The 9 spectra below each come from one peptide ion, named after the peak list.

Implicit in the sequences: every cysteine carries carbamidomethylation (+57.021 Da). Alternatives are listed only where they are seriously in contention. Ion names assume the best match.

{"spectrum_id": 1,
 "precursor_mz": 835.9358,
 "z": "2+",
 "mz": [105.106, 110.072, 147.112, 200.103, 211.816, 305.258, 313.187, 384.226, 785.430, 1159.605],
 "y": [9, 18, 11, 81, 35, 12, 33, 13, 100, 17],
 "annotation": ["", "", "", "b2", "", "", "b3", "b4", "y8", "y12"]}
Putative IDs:
1. AQLAQAM[Oxidation]GVPGTLAGNR	90%
Modified residues: oxidation on M7
Formula: C69H119N23O23S
Theoretical neutral mass: 1669.8570 Da
Bonds covered: 5 of 16
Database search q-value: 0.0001

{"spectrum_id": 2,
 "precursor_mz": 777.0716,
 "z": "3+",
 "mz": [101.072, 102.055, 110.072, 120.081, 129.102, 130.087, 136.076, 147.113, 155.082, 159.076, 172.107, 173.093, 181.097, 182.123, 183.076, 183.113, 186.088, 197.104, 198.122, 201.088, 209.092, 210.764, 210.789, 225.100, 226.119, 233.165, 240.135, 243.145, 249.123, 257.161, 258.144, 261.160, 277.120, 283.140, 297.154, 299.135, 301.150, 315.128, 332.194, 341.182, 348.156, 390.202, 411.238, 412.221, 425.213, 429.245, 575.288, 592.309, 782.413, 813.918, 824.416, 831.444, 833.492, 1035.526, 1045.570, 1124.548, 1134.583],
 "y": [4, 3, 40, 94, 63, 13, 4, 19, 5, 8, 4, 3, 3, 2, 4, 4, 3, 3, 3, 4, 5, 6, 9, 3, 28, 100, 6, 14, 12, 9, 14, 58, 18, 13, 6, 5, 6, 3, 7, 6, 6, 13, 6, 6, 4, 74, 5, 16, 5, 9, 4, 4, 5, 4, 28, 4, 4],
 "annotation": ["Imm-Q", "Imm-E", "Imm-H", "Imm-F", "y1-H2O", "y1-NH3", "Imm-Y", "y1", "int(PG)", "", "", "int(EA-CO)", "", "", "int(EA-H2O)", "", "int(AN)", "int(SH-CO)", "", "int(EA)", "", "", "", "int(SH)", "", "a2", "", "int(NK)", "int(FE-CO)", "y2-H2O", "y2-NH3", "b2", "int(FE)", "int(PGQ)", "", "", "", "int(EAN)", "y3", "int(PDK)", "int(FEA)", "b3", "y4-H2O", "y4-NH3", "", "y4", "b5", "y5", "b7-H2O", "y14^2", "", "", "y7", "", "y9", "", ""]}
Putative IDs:
1. IFEANKPM[Oxidation]LSHPDKIYPGQK	99%
Modified residues: oxidation on M8
Formula: C106H165N27O30S
Theoretical neutral mass: 2328.1936 Da
Bonds covered: 10 of 19
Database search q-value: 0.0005
Source protein: Potassium binding protein Kbp (lysM, Q0KCT9)

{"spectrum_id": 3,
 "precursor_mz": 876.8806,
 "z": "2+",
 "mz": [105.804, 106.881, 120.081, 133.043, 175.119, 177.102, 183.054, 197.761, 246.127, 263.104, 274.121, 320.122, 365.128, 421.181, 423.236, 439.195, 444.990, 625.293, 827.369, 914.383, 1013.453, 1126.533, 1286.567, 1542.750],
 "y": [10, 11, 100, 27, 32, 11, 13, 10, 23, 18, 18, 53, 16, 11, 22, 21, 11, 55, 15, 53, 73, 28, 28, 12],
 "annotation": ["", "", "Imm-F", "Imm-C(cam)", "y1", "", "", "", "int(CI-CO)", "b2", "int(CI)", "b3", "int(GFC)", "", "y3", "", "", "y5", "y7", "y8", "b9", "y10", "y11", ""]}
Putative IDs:
1. FDGFCIVSSDSDFTR	99%
Modified residues: only the fixed ones
Formula: C76H109N19O27S
Theoretical neutral mass: 1751.7461 Da
Bonds covered: 10 of 14
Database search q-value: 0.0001
Source protein: NYN domain-containing protein (H16_A3546, Q0K5W6)

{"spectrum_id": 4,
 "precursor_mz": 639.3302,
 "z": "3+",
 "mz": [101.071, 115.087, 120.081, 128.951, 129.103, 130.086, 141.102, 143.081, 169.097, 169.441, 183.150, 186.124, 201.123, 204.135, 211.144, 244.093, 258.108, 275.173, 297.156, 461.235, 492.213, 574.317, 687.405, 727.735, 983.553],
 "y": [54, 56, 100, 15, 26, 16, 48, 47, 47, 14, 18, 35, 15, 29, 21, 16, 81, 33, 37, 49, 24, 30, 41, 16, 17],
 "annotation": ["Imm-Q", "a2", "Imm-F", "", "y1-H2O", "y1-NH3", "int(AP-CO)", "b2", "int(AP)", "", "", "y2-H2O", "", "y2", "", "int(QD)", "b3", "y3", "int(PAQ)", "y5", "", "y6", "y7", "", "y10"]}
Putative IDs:
1. AADITFQDAPAQLLGEAGK	90%
Modified residues: none
Formula: C84H134N22O29
Theoretical neutral mass: 1914.9687 Da
Bonds covered: 8 of 18
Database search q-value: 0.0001
Source protein: Acyl-CoA dehydrogenase (H16_A1068, Q0KCR2)

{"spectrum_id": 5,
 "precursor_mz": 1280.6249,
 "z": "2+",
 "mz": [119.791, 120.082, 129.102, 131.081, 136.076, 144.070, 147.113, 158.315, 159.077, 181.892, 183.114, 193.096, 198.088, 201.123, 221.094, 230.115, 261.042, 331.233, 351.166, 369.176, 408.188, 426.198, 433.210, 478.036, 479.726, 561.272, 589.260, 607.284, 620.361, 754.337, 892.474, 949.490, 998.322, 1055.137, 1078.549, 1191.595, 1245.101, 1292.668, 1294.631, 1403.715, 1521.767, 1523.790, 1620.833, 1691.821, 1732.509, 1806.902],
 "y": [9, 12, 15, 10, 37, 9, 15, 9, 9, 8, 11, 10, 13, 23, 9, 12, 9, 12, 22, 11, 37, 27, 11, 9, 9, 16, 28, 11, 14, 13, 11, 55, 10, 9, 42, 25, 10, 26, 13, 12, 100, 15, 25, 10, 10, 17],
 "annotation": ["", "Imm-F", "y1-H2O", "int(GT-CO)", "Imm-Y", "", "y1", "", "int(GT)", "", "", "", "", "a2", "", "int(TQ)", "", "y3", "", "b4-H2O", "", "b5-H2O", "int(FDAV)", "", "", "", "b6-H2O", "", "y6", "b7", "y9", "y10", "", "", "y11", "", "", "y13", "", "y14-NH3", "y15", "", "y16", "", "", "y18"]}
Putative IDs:
1. EVGTGYFDAVTQTIEGGQSSTTALK	90%
Modified residues: none
Formula: C110H174N28O42
Theoretical neutral mass: 2559.2340 Da
Bonds covered: 10 of 24
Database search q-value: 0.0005
Source protein: Isocitrate lyase (iclB, Q0K9J7)

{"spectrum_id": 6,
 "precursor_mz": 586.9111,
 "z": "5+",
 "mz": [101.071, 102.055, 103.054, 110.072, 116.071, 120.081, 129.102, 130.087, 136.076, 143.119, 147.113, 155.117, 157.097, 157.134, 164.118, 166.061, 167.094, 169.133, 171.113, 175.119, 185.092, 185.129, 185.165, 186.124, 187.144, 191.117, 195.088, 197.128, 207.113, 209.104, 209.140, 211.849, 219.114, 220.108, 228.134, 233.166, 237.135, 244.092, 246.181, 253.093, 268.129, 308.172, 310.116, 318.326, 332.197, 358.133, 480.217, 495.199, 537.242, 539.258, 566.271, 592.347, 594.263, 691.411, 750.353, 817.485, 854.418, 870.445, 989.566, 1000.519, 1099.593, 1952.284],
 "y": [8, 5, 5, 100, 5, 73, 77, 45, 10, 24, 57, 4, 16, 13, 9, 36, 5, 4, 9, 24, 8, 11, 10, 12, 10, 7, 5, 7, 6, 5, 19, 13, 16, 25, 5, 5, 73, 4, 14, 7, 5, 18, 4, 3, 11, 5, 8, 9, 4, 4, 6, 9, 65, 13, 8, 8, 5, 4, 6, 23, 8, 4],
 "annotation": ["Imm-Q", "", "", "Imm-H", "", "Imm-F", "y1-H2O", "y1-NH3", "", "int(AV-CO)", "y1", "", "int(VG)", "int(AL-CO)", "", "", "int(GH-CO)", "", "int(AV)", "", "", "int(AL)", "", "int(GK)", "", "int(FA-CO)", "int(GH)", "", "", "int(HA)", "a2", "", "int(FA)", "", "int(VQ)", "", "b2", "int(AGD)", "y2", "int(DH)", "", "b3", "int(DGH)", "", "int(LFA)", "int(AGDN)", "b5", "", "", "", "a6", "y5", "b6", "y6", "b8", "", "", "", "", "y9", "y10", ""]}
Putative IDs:
1. VHAGDNVGVGKDHTLFALVDGHVQFAVK	90%
Modified residues: none
Formula: C132H204N38O38
Theoretical neutral mass: 2929.5199 Da
Bonds covered: 11 of 27
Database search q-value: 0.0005
Source protein: Large ribosomal subunit protein bL27 (rpmA, Q0K6P5)

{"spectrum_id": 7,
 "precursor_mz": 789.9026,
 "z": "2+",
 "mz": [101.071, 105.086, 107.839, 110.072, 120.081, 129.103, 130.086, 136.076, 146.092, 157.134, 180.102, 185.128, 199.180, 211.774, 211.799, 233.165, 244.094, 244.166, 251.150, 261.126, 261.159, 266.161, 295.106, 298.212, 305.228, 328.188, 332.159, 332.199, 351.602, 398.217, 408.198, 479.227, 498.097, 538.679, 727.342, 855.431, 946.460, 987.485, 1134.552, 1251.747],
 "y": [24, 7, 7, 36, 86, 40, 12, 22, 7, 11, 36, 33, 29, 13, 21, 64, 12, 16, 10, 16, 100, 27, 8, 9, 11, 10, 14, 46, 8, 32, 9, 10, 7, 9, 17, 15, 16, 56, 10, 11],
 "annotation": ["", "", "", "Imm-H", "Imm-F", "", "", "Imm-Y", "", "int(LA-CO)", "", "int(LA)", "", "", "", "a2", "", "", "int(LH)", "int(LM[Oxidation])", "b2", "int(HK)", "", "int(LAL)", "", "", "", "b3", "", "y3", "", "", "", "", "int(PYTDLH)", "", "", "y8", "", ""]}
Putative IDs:
1. FLALM[Oxidation]PYTDLHKN	90%
Modified residues: oxidation on M5
Formula: C73H111N17O20S
Theoretical neutral mass: 1577.7912 Da
Bonds covered: 4 of 12
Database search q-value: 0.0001
Source protein: Small ribosomal subunit protein bS18 (rpsR, Q0K9E7)

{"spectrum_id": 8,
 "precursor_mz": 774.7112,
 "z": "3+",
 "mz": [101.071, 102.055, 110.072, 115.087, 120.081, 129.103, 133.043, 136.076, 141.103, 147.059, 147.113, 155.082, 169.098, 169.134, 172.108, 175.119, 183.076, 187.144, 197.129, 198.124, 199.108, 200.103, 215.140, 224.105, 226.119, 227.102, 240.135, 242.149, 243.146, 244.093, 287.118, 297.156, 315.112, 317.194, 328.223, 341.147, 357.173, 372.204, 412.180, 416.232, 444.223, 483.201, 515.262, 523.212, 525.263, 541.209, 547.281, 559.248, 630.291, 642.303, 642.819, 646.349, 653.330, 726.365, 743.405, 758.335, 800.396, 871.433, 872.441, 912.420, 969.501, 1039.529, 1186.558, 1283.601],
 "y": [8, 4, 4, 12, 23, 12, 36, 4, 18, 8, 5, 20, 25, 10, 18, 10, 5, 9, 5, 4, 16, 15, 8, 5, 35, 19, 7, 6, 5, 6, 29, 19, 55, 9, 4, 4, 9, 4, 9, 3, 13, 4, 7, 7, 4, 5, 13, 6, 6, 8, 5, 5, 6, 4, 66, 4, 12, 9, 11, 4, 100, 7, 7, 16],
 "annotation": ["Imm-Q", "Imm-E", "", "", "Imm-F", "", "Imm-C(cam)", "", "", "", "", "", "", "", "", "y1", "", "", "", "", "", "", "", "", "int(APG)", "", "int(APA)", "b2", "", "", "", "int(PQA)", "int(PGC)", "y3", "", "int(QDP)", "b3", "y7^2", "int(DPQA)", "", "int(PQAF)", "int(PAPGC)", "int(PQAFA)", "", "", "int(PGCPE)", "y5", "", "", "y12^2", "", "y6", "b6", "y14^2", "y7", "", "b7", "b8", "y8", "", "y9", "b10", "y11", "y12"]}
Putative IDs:
1. IQDPQAFAPAPGCPEPVTEAAR	99%
Modified residues: only the fixed ones
Formula: C101H156N28O33S
Theoretical neutral mass: 2321.1110 Da
Bonds covered: 14 of 21
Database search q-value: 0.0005
Source protein: DNA-binding protein (H16_B1261, Q0K1S3)

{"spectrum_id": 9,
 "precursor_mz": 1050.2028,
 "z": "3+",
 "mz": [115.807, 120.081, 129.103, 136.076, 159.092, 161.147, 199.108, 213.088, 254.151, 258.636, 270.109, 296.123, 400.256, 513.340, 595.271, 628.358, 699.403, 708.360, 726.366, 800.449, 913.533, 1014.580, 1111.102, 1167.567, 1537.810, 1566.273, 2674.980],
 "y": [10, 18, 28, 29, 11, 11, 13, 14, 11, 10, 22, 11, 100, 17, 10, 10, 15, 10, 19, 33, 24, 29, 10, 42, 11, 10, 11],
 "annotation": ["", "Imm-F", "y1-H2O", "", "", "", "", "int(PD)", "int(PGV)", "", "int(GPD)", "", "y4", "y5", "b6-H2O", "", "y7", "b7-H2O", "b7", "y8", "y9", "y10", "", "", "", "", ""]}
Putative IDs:
1. IGPDTELPFKVDVAESDSSFTITADLPGVK	90%
Modified residues: none
Formula: C141H222N32O49
Theoretical neutral mass: 3147.5863 Da
Bonds covered: 7 of 29
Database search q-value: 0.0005
Source protein: Hsp20/alpha crystallin family protein (ibpA3, Q0KA57)

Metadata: This one is from Cupriavidus necator H16. Promoter pull-down assays with crude protein extracts of a Ralstonia eutropha (Cupriavidus necator) H16-derived PHA copolymer-producing strain were used to find putative transcriptional regulators of the phasin gene phaP1 and the depolymerase genes phaZ3 and phaZ5. Extracts came from the growth phase (24 h, basal PHA) and the PHA-accumulation phase (72 h) on canola oil. Protein digestion was performed with trypsin. Analysis was carried out on Q Exactive HF. Where isotope peaks gave a fragment's charge, it was converted to its singly charged m/z.